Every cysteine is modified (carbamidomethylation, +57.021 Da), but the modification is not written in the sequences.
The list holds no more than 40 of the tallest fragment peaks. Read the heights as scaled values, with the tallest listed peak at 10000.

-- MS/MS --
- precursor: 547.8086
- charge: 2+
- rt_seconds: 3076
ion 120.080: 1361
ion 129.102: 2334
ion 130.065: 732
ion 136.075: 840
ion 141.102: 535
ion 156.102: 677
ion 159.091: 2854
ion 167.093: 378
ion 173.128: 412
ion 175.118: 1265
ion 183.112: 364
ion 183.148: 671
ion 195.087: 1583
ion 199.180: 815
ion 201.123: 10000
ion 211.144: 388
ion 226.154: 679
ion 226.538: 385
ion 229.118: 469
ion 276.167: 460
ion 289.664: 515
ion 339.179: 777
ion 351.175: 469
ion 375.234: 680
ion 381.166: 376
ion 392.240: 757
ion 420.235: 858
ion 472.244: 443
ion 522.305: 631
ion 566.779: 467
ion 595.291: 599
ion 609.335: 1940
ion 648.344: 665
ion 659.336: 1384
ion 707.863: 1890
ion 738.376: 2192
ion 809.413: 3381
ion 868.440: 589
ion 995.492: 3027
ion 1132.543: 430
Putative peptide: LIYELTNTK [60%]
Precursor neutral mass: 1093.603 Da
Fragment matches: 868.44 (y7); 129.10 (y1-H2O); 199.18 (a2); 136.08 (imm. Y)
Probably mixed in: DIPKGHWAESFVTR/3 at m/z 548.28, with 175.12 (y1); 229.12 (b2); 276.17 (y2); 375.23 (y3); 522.31 (y4); 609.34 (y5); 648.34 (b6); 738.38 (y6); 809.41 (y7); 995.49 (y8)

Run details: In terms of species, the sample is from Fervidobacterium pennivorans DSM 9078. Sample details: strain: DSM 9078; genome: CP003260. Digested with trypsin. Spectra from Orbitrap Exploris 480.